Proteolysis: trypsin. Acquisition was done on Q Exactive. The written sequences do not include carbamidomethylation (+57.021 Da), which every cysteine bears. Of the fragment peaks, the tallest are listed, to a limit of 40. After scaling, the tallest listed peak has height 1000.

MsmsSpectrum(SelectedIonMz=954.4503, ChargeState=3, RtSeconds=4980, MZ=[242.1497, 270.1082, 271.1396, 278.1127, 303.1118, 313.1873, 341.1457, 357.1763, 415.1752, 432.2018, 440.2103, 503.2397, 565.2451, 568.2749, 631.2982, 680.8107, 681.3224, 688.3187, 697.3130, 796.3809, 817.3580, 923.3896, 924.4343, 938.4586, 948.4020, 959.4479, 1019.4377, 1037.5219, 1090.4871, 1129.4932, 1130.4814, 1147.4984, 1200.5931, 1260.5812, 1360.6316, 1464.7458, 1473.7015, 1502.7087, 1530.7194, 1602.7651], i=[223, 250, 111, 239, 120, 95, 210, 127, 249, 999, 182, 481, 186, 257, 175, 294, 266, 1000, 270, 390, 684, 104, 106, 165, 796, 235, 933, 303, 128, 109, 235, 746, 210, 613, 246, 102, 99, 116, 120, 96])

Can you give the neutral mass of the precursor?
In daltons, 2860.329, from (m/z − 1.00728) × 3.

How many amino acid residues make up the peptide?
Length: 27 residues.

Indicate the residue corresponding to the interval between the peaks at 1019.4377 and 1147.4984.
It works out to 128.0607, which fits glutamine (Q) (residue mass 128.0586).

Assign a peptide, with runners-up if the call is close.
AGIPGDAVQEVYMGNVLQAMEGQAPCR (prob. 99%)

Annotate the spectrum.
m/z 432.2018: y3
m/z 503.2397: y4
m/z 631.2982: y5
m/z 688.3187: y6
m/z 817.3580: y7
m/z 948.4020: y8
m/z 1019.4377: y9
m/z 1147.4984: y10
m/z 1260.5812: y11
m/z 1473.7015: y13
m/z 1530.7194: y14
m/z 242.1497: b3
m/z 938.4586: b10
m/z 1037.5219: b11
m/z 1200.5931: b12
m/z 415.1752: y3-NH3
m/z 1129.4932: y10-H2O
m/z 1130.4814: y10-NH3
m/z 565.2451: y10-H2O(2+)
m/z 270.1082: int PGD
m/z 271.1396: int GNV
m/z 303.1118: int MGN
m/z 313.1873: int LQA
m/z 341.1457: int PGDA
m/z 357.1763: int VQE
m/z 440.2103: int PGDAV
m/z 568.2749: int PGDAVQ